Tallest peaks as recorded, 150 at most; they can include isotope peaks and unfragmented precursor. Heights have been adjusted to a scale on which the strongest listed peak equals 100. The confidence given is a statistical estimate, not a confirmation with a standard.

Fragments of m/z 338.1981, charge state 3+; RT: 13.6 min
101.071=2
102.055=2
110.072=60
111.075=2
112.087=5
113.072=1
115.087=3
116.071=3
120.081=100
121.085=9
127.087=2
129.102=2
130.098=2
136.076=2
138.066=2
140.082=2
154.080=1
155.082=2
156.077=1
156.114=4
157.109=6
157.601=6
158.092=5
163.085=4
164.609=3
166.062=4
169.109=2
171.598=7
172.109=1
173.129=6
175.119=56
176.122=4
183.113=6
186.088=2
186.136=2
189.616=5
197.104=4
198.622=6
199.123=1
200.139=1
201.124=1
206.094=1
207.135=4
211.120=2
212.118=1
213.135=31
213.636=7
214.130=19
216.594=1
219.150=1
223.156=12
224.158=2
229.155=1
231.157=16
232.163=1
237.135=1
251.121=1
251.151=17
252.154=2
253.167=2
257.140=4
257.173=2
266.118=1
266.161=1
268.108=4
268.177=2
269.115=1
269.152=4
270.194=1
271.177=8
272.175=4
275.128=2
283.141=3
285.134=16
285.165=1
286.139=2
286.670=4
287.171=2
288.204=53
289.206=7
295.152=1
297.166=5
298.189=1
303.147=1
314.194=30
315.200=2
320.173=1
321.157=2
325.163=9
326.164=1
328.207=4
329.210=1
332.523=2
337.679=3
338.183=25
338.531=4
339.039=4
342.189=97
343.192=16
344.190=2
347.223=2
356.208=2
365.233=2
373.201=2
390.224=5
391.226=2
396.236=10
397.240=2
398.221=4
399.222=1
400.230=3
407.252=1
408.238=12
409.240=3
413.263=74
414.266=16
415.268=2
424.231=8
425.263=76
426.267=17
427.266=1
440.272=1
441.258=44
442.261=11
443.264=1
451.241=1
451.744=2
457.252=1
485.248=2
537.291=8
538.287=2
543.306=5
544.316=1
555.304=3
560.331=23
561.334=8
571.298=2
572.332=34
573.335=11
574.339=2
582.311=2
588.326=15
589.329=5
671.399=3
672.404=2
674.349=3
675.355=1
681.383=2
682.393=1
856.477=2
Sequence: RGQVFHLR
Reliability: 0.99
Other contenders: n/a
Modified residues: none
Calculated mass: 1011.5726 Da
Error: -0.2 ppm
Cleavages seen: 7 of 7
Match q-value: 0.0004
Protein's organism: Homo sapiens
Neutral mass: 1011.572 Da
Identified fragments: 175.12 = y1; 288.20 = y2; 425.26 = y3; 213.14 = y3++; 572.33 = y4; 286.67 = y4++; 671.40 = y5; 400.23 = y6++; 856.48 = y7; 214.13 = b2; 342.19 = b3; 171.60 = b3++; 441.26 = b4; 588.33 = b5; 157.11 = y1-H2O; 158.09 = y1-NH3; 270.19 = y2-H2O; 271.18 = y2-NH3; 407.25 = y3-H2O; 408.24 = y3-NH3; 555.30 = y4-NH3; 197.10 = b2-NH3; 325.16 = b3-NH3; 163.09 = b3-NH3++; 424.23 = b4-NH3; 571.30 = b5-NH3; 186.14 = a2; 314.19 = a3; 413.26 = a4; 560.33 = a5; 332.52 = prec-NH3+++; 186.09 = int GQ; 223.16 = int HL-CO; 251.15 = int HL; 257.14 = int FH-CO; 285.13 = int FH; 398.22 = int FHL; 101.07 = imm(Q); 110.07 = imm(H); 112.09 = imm(R-NH3); 120.08 = imm(F); 111.08 = imm(H) 13C; 121.09 = imm(F) 13C; 176.12 = y1 13C; 213.64 = y3++ 13C; 224.16 = int HL-CO 13C; 252.15 = int HL 13C; 286.14 = int FH 13C; 287.17 = y4++ 13C; 289.21 = y2 13C; 315.20 = a3 13C; 326.16 = b3-NH3 13C; 343.19 = b3 13C; 399.22 = int FHL 13C; 409.24 = y3-NH3 13C; 414.27 = a4 13C; 415.27 = a4 13C2; 426.27 = y3 13C; 442.26 = b4 13C; 443.26 = b4 13C2; 561.33 = a5 13C; 573.34 = y4 13C; 574.34 = y4 13C2; 589.33 = b5 13C; 672.40 = y5 13C

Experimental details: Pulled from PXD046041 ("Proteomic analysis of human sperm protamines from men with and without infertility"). The sample was sourced from Homo sapiens. Sample details: material: sperm; extract: acid-extracted protamines, gel bands of protamine 1 and 2. Protein cleavage by trypsin. Data acquired on Orbitrap Fusion Lumos.